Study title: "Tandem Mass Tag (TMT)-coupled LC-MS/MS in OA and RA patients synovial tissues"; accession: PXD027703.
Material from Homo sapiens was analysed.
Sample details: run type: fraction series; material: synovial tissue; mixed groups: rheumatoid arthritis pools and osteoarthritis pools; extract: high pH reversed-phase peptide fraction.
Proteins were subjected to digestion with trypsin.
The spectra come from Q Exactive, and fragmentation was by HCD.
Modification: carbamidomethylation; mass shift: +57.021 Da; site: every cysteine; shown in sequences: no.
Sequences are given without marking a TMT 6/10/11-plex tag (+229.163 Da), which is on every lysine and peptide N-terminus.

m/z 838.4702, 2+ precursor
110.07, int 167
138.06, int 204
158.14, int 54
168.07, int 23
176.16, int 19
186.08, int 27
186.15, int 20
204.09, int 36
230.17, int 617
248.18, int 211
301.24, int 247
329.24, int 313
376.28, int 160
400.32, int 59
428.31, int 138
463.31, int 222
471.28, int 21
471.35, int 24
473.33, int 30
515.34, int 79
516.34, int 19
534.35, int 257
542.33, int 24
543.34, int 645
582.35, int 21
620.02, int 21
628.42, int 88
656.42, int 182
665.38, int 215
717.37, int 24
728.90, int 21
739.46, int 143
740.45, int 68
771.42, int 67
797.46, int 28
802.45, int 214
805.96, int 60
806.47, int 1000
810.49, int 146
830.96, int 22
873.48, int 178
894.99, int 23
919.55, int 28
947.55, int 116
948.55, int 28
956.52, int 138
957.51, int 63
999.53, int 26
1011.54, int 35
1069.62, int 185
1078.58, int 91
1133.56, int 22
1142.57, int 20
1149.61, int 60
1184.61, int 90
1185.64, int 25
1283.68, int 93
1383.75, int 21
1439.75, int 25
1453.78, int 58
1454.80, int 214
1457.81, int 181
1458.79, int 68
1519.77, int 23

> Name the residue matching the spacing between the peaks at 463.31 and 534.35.
For a gap of 71.04, the match is alanine (A), with residue mass 71.04.

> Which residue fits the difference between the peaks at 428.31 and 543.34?
The gap comes to 115.03. The residue that fits is aspartate (D), residue mass 115.03.

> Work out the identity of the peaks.
806.47 [prec-64^2], 543.34 [b3], 230.17 [cleaved tag], 329.24 [b1], 534.35 [y3], 301.24 [a1], 463.31 [y2], 665.38 [y4], 802.45 [y5], 656.42 [b4], 873.48 [y6], 110.07 [imm(H)], 376.28 [y1], 810.49 [b6-64], 739.46 [b5-64], 428.31 [b2], 956.52 [y7-64], 947.55 [b7-64], 628.42 [a4], 515.34 [a3], 400.32 [a2], 1011.54 [b7], 516.34 [y3-18]

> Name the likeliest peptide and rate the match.
VVDLM[+15.9949]AHMASK, probability 99%

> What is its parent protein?
Glyceraldehyde-3-phosphate dehydrogenase (GAPDH, P04406), residues 324 to 334.

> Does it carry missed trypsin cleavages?
None.

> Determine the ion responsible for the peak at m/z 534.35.
m/z 534.35 corresponds to y3, i.e. the last 3 residues (ASK), charge 1+.